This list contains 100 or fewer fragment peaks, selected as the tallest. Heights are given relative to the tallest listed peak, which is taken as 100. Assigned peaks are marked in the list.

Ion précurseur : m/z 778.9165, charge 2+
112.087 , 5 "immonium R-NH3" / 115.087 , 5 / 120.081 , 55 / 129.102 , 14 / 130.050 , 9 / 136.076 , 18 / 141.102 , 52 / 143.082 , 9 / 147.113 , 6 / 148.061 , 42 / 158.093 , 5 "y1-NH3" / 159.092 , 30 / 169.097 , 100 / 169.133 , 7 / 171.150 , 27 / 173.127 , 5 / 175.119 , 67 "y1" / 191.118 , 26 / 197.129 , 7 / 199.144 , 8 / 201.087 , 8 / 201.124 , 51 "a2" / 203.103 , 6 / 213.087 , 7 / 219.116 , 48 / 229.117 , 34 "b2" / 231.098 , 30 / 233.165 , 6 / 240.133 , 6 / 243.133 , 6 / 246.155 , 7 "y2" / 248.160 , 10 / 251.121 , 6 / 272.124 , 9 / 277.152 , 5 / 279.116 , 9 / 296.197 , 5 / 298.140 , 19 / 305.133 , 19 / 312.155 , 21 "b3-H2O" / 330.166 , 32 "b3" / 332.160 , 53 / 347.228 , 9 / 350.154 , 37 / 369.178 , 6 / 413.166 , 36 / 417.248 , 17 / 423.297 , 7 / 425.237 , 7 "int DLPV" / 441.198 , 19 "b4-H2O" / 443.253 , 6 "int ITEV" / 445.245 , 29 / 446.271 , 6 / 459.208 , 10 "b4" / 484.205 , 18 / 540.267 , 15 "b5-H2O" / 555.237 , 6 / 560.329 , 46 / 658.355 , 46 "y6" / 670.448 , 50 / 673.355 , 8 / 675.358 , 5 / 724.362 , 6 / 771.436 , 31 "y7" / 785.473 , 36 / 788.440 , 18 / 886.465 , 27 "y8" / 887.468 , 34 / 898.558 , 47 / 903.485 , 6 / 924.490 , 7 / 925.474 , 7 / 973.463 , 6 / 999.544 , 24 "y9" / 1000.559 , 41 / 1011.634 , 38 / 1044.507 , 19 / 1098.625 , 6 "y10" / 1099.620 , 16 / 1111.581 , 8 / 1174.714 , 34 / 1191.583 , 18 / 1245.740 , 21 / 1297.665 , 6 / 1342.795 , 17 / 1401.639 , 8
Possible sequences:
* DITEVLDLPVSEAR | 0.90
Mods: none
Monoisotopic mass: 1555.8094 Da
Matched intensity: 24%
Cleavages seen: 9 of 13
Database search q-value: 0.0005
Measured neutral mass: 1555.818 Da

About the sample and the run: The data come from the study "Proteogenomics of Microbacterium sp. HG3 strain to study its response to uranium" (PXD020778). The specimen is from Microbacterium sp. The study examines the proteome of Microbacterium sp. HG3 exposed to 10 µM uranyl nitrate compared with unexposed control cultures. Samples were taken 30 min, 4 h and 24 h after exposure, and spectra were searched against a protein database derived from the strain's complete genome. Conditions of this sample: strain: HG3. The proteins had been digested by trypsin. Spectra were acquired on Q Exactive HF.